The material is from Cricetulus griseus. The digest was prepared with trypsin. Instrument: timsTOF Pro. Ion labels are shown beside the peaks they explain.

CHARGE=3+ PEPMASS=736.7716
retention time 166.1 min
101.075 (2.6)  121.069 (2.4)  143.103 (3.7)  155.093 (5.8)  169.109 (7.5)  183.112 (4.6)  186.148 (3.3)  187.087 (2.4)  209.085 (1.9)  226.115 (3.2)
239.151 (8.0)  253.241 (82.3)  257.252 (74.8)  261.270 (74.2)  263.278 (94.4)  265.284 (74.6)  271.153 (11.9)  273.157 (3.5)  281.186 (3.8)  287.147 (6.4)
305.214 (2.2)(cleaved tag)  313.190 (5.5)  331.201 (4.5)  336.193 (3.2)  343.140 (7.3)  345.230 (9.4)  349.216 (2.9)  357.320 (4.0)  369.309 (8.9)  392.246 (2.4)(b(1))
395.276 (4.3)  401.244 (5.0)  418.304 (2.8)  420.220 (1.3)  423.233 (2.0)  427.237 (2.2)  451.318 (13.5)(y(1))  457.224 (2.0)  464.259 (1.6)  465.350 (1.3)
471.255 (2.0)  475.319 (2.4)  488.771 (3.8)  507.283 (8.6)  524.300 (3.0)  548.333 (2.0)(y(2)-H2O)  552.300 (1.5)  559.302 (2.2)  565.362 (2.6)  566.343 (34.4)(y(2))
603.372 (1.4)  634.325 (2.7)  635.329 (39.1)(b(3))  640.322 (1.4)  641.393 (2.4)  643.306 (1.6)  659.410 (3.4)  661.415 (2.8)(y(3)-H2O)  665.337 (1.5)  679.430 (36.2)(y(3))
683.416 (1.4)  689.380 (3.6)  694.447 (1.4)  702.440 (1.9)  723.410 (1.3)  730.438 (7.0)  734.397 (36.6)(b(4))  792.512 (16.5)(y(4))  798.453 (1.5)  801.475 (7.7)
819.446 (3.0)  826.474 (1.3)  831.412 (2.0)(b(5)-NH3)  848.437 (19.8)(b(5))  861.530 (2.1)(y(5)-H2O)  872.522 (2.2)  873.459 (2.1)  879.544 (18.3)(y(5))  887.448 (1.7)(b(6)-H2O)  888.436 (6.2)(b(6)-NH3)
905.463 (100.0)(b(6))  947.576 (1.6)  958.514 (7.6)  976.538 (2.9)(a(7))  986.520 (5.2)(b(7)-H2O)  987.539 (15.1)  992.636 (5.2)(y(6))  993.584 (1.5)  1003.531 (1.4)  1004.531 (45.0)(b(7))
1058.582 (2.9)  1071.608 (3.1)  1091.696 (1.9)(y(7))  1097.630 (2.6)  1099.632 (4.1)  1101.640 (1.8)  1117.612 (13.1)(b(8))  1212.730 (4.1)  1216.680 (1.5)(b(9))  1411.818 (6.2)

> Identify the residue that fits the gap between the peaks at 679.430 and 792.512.
The distance between the peaks is 113.082, which fits the residue mass of leucine or isoleucine (L/I), 113.084.

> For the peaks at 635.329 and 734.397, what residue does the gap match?
The two peaks differ by 99.068; this matches valine (V), residue mass 99.068.

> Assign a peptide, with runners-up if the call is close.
{"[TMTpro]-SDQVNGVLVLSLLDK[TMTpro]": 0.99}

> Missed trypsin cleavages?
No.

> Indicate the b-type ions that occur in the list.
b1, b3, b4, b5, b6, b7, b8 and b9.